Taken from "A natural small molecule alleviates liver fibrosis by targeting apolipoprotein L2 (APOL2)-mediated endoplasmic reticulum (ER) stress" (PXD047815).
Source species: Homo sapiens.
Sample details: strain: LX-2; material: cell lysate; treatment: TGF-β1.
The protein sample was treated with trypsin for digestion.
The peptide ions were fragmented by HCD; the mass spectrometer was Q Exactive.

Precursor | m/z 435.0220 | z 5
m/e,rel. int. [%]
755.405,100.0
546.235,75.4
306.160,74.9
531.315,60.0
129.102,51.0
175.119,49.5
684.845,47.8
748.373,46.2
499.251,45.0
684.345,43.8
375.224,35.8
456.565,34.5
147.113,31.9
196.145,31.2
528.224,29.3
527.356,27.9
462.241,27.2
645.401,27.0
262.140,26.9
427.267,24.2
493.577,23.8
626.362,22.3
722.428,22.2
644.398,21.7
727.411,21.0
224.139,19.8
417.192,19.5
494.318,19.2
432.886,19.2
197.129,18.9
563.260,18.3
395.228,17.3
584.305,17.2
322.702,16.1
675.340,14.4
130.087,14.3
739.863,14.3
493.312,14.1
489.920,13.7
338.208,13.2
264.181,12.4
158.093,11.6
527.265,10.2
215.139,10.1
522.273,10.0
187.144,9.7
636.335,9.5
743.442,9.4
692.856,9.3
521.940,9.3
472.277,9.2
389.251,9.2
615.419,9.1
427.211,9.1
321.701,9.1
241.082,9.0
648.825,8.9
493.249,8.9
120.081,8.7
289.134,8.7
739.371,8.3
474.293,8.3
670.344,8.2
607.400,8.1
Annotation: 175.12 is y1+ +R, 306.16 is y2+ +M, 563.26 is y4+ +QE, 472.28 is b4+, 584.31 is b10++, 648.83 is b11++ +E, 432.89 is b11+++, 684.35 is b12++ +A, 456.57 is b12+++, 748.37 is b13++ +Q, 499.25 is b13+++, 158.09 is y1-NH3+, 289.13 is y2-NH3+, 417.19 is y3-H2O+, 546.24 is y4-NH3+, 675.34 is b12-H2O++, 739.37 is b13-H2O++, 739.86 is b13-NH3++, 684.85 is b12++ isotope
Candidates:
- KTLEEEAKTHEAQIQEMR, 0.90
Mods: none | Molecular formula: C90H151N27O33S | Monoisotopic mass: 2170.0688 Da | Error: +2.2 ppm | Matched intensity: 38% | Bond coverage: 8 of 17 | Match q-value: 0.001 | Protein: Myosin-9 (MYH9, P35579) | Protein positions: 1174-1191 | Species: Homo sapiens | Observed mass: 2170.074 Da